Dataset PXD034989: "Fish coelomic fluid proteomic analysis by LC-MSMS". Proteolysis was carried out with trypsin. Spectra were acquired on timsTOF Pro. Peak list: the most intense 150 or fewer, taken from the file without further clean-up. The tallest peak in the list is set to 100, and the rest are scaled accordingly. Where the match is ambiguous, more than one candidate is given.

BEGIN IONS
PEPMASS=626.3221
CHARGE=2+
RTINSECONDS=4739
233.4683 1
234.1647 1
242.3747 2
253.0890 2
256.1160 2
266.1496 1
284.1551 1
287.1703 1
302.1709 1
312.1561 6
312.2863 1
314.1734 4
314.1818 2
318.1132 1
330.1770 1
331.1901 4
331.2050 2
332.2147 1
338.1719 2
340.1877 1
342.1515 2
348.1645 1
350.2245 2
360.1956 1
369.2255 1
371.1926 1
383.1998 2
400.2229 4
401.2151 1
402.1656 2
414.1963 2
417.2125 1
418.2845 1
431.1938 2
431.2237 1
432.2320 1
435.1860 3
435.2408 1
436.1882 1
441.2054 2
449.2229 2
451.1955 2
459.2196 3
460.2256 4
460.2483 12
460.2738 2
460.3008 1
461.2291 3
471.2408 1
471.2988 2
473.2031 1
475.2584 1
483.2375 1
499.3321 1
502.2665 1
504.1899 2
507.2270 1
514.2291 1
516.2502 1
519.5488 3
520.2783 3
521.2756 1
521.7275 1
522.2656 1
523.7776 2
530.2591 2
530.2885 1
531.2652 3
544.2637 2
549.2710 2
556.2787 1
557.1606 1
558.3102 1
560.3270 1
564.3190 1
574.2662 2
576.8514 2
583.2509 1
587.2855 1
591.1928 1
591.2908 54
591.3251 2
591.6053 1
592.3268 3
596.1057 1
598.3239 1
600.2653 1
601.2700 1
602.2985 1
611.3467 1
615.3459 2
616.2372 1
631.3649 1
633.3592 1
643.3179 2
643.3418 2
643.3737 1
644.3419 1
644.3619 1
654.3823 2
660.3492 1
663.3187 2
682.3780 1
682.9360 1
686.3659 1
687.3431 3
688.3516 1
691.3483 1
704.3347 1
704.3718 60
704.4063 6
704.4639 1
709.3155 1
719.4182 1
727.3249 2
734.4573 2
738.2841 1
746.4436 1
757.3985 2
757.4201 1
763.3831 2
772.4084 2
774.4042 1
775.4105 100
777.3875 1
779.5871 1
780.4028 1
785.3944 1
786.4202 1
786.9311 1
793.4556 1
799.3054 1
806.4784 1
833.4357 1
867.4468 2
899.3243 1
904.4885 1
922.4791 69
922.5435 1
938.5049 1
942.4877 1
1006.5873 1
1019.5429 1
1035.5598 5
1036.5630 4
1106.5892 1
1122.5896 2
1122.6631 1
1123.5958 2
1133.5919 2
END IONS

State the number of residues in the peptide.
Peptide length = 11 residues.

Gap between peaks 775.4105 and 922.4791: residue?
That is a gap of 147.0686, so it matches phenylalanine (F) (residue mass 147.0684).

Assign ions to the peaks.
302.1709	a3
312.1561	b3-H2O
314.1818	y3-NH3
331.2050	y3
459.2196	b4-H2O
460.2483	y4
530.2591	b5-H2O
574.2662	y5-NH3
591.2908	y5
643.3418	b6-H2O
644.3419	b6-H2O M+1
686.3659	y6-H2O
687.3431	y6-NH3
688.3516	y6-NH3 M+1
704.3718	y6
757.3985	y7-H2O
775.4105	y7
922.4791	y8
1035.5598	y9
1036.5630	y9 M+1
1122.5896	y10
1123.5958	y10 M+1

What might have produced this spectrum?
ESLFAIMEVGR
Confidence in the match: confident

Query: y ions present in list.
y3, y4, y5, y6, y7, y8, y9 and y10.

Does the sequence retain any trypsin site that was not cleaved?
None were missed.